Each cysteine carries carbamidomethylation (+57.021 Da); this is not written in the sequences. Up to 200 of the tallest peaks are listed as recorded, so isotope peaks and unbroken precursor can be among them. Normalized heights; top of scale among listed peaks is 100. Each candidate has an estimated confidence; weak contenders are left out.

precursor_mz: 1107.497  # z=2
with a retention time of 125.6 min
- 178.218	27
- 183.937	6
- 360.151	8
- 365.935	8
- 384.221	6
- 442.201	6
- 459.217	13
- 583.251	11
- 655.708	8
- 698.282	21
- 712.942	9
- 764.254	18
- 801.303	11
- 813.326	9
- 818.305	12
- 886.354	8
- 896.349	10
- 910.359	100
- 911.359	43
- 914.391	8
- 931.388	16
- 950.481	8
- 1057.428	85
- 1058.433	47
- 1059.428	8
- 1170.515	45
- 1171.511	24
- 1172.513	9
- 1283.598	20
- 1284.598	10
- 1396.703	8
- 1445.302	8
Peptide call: TSGNVEDDLIIFPDDCEFK
Match probability: 99%
Mods: only the fixed ones
Elemental formula: C96H144N22O36S
Explained intensity: 78%
Backbone bonds with an ion: 9 of 18
Protein's organism: Homo sapiens
Matched peaks:
| m/z | ion |
|---|---|
| 910.359 | y7 |
| 1057.428 | y8 |
| 1058.433 | y8 13C |
| 1170.515 | y9 |
| 911.359 | y7 13C |
| 1171.511 | y9 13C |
| 698.282 | y5 |
| 1283.598 | y10 |
| 764.254 | PDDCEF internal |
| 931.388 | b9 |
| 459.217 | b5 |
| 818.305 | b8 |
| 583.251 | y4 |
| 1284.598 | y10 13C |
| 1172.513 | y9 13C2 |
| 1059.428 | y8 13C2 |
| 360.151 | b4 |

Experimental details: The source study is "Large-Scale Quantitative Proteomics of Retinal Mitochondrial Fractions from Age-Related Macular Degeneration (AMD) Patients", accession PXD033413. The sample derives from Homo sapiens. The sample: material: retinal pigment epithelium, organelle-enriched fraction; clinical group: no AMD (Minnesota Grading System stage 1). For digestion, trypsin was used. MS used: Orbitrap Fusion Lumos.